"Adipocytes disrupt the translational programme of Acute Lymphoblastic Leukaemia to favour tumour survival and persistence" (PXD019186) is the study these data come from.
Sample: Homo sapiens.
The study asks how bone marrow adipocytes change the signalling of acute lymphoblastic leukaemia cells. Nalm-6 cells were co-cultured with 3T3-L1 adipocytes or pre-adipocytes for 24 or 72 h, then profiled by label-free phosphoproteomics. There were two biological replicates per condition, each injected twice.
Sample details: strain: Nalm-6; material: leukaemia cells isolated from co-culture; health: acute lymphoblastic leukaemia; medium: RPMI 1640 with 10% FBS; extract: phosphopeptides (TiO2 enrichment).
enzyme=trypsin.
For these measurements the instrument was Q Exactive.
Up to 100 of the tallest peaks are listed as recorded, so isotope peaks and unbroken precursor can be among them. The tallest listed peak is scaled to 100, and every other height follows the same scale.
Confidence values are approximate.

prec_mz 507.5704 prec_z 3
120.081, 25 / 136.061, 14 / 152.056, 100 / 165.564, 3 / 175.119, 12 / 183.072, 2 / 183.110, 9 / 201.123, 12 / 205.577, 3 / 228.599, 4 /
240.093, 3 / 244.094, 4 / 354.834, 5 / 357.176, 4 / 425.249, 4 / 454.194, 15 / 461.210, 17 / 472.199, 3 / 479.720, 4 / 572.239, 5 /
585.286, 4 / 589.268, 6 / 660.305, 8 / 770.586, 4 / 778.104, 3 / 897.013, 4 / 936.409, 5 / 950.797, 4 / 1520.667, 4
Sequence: EVQDLFEAQGNDR
Reliability: 0.99
Precursor error: -0.6 ppm
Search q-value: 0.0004
Organism: Homo sapiens
Order not fixed by the main ion series: E1-Q3, F6-E7, G10-D12
Explained peaks: imm(F) at 120.081, y1 at 175.119, a2 at 201.123, b3 at 357.176, b4-18 at 454.194, y4 at 461.210, b4 at 472.199, y5-17 at 572.239, b5 at 585.286, y5 at 589.268, y6 at 660.305, y8 at 936.409